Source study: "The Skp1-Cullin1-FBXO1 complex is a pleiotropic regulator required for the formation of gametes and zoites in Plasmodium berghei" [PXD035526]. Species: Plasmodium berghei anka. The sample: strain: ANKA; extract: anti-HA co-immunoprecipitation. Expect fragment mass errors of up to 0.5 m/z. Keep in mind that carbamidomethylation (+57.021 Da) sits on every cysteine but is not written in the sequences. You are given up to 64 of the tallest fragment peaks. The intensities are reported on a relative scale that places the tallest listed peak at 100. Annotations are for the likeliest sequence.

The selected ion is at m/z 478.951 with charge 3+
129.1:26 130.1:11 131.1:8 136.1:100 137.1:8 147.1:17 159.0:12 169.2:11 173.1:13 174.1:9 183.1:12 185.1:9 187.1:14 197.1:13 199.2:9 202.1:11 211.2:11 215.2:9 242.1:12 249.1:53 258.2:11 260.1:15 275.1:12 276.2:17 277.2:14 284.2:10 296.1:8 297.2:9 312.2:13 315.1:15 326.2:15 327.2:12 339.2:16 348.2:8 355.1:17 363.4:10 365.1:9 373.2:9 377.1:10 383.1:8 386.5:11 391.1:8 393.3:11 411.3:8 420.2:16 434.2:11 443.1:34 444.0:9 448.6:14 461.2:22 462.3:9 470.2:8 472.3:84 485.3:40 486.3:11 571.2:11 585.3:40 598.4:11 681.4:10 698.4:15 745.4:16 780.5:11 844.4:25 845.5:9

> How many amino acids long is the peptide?
The peptide has 12 residues.

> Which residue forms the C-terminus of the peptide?
Lysine, i.e. K.

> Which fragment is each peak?
136.1 is imm(Y), 249.1 is a2+, 485.3 is y4+, 129.1 is y1-H2O+, 844.4 is y7+, 461.2 is b4-NH3+, 147.1 is y1+, 745.4 is y6+, 275.1 is y2+, 598.4 is y5+, 486.3 is y4+ M+1, 373.2 is y6++ or b3-H2O+, 845.5 is y7+ M+1, 462.3 is b4-NH3+ M+1, 296.1 is b5++, 391.1 is b3+

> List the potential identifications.
1) YLNSLVM[Oxidation]IPLKK, almost certain

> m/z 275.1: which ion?
Peak at m/z 275.1, assigned y2+: the last 2 residues (KK), charge 1+.

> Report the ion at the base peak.
m/z 136.1 is assigned as imm(Y), that is, the immonium ion of tyrosine.